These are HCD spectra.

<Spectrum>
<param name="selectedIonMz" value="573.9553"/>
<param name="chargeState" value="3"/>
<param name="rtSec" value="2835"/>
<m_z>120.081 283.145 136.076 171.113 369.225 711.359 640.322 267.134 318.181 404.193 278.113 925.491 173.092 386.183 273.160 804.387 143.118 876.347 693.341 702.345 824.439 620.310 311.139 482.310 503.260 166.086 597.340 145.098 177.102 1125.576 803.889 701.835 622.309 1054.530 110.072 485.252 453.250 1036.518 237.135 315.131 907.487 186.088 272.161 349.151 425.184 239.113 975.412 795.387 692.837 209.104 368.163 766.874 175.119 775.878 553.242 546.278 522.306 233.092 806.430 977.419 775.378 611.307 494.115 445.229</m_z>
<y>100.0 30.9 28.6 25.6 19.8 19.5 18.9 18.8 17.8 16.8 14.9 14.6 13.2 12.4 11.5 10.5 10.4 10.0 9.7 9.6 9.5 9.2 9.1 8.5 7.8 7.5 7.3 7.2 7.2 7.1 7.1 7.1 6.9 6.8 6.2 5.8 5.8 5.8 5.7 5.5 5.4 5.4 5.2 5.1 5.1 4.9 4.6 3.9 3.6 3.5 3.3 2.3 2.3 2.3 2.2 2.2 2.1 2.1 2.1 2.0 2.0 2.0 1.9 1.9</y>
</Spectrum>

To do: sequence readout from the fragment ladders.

With m/z 573.9553 and charge 3+, the precursor has a neutral mass of 1718.844 Da.

y-ion ladder, read starting at the C-terminus, from H2O plus a proton (19.018):
y1 166.086: +147.068 = F
y2 267.134: +101.048 = T
y3 404.193: +137.059 = H
y4 503.260: +99.067 = V
y5 640.322: +137.062 = H
y6 711.359: +71.037 = A
y7 824.439: +113.080 = L/I
y8 925.491: +101.052 = T
y9 1054.530: +129.039 = E
y10 1125.576: +71.046 = A
Mass difference, last y ion to MH+: 594.28 = a gap that this step does not resolve

b-ion ladder, read starting at the N-terminus, from a single proton (1.007):
b2 171.113: +170.106 = tentatively A + V, or G + L/I, order unknown
b3 318.181: +147.068 = F

b 318.181 plus y 1125.576 differs from the neutral mass plus two protons by 277.10 = tentatively N + Y, order unknown

Together the steps give [gap 170.106]F[gap 277.10]AETLAHVHTF, with each open stretch written as its mass. Any L could be I.

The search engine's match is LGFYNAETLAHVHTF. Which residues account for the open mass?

LG accounts for the 170.106 gap (calc. 170.106).
YN accounts for the 277.10 gap (calc. 277.106).
Peptide mass: 1718.842 Da (calculated).

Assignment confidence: 0.99
Peak labels:
166.09	y1 +F
267.13	y2 +T
404.19	y3 +H
503.26	y4 +V
640.32	y5 +H
711.36	y6 +A
824.44	y7 +L
925.49	y8 +T
1054.53	y9 +E
1125.58	y10 +A
620.31	y11²⁺ +N
701.84	y12²⁺ +Y
775.38	y13²⁺ +F
803.89	y14²⁺ +G
171.11	b2 +LG
318.18	b3 +F
386.18	y3-H2O
485.25	y4-H2O
622.31	y5-H2O
693.34	y6-H2O
806.43	y7-H2O
907.49	y8-H2O
1036.52	y9-H2O
611.31	y11-H2O²⁺
692.84	y12-H2O²⁺
143.12	a2
186.09	internal NA
209.10	internal AH
237.14	internal HV
239.11	internal HT
278.11	internal YN
283.15	internal FY-CO
311.14	internal FY
315.13	internal NAE
349.15	internal YNA
368.16	internal GFY
425.18	internal FYN
445.23	internal AHVH
110.07	H immonium
120.08	F immonium
136.08	Y immonium
775.88	y13²⁺+i
804.39	y14²⁺+i